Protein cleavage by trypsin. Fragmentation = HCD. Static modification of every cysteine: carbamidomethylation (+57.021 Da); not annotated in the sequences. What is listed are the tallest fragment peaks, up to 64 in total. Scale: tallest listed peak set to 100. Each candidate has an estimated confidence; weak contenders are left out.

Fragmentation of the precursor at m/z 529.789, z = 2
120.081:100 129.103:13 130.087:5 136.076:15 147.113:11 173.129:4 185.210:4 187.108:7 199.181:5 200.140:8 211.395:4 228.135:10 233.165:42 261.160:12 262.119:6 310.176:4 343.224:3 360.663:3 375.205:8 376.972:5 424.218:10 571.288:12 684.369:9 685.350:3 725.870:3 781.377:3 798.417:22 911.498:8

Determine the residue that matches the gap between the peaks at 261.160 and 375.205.
The observed gap, 114.045, agrees with the residue mass of asparagine (N), 114.043.

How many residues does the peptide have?
Residues: 8.

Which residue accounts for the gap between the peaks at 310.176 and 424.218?
The two peaks differ by 114.042; this matches asparagine (N), residue mass 114.043.

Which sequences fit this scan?
FLNLFNYK
Chance of being right: 0.98

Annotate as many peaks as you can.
[(147.113, "y1"), (310.176, "y2"), (424.218, "y3"), (571.288, "y4"), (684.369, "y5"), (798.417, "y6"), (911.498, "y7"), (261.160, "b2"), (375.205, "b3"), (129.103, "y1-H2O"), (130.087, "y1-NH3"), (781.377, "y6-NH3"), (233.165, "a2"), (200.140, "int(LN-CO)"), (228.135, "int(LN)"), (262.119, "int(FN)"), (120.081, "immonium F"), (136.076, "immonium Y")]